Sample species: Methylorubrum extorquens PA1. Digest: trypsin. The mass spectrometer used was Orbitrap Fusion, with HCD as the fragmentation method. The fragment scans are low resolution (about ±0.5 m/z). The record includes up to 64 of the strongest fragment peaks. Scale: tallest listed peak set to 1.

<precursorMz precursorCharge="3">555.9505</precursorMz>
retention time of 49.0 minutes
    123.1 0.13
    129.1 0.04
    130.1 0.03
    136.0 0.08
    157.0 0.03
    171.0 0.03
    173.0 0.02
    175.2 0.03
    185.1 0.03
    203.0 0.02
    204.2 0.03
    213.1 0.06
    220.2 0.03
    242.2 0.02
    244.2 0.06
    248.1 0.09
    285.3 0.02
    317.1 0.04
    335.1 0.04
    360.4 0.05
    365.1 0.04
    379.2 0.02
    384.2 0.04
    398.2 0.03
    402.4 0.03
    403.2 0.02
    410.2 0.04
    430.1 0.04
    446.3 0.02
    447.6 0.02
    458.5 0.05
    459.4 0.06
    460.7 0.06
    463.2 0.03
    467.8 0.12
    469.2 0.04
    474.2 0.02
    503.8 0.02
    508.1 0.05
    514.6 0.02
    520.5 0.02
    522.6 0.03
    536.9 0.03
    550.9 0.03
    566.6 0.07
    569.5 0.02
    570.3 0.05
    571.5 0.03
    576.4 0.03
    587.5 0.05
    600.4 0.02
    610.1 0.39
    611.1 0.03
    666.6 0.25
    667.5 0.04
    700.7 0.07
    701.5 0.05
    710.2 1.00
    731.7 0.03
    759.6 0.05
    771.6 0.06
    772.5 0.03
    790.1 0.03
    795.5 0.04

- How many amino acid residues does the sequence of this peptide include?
  A total of 15 residues.

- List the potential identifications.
  * SC[Carbamidomethyl]SISSERPAVIFGR	near certain, 99%

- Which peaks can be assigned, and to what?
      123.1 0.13 unknown
    129.1 0.04 unknown
    130.1 0.03 unknown
    136.0 0.08 unknown
    157.0 0.03 unknown
    171.0 0.03 unknown
    173.0 0.02 unknown
    175.2 0.03 y1
    185.1 0.03 unknown
    203.0 0.02 unknown
    204.2 0.03 unknown
    213.1 0.06 unknown
    220.2 0.03 unknown
    242.2 0.02 unknown
    244.2 0.06 unknown
    248.1 0.09 b2
    285.3 0.02 unknown
    317.1 0.04 unknown
    335.1 0.04 b3
    360.4 0.05 unknown
    365.1 0.04 unknown
    379.2 0.02 y3
    384.2 0.04 unknown
    398.2 0.03 unknown
    402.4 0.03 unknown
    403.2 0.02 unknown
    410.2 0.04 unknown
    430.1 0.04 unknown
    446.3 0.02 unknown
    447.6 0.02 unknown
    458.5 0.05 unknown
    459.4 0.06 unknown
    460.7 0.06 unknown
    463.2 0.03 unknown
    467.8 0.12 y13-H2O+++
    469.2 0.04 unknown
    474.2 0.02 unknown
    503.8 0.02 unknown
    508.1 0.05 unknown
    514.6 0.02 unknown
    520.5 0.02 unknown
    522.6 0.03 unknown
    536.9 0.03 unknown
    550.9 0.03 unknown
    566.6 0.07 unknown
    569.5 0.02 unknown
    570.3 0.05 unknown
    571.5 0.03 unknown
    576.4 0.03 unknown
    587.5 0.05 unknown
    600.4 0.02 unknown
    610.1 0.39 y11++
    611.1 0.03 unknown
    666.6 0.25 y12++
    667.5 0.04 unknown
    700.7 0.07 unknown
    701.5 0.05 unknown
    710.2 1.00 y13++
    731.7 0.03 unknown
    759.6 0.05 y7
    771.6 0.06 unknown
    772.5 0.03 unknown
    790.1 0.03 unknown
    795.5 0.04 unknown

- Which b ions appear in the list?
  b2 and b3.

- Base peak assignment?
  The peak at m/z 710.2 is the ion y13++, which here means the last 13 residues (SISSERPAVIFGR), charge 2+.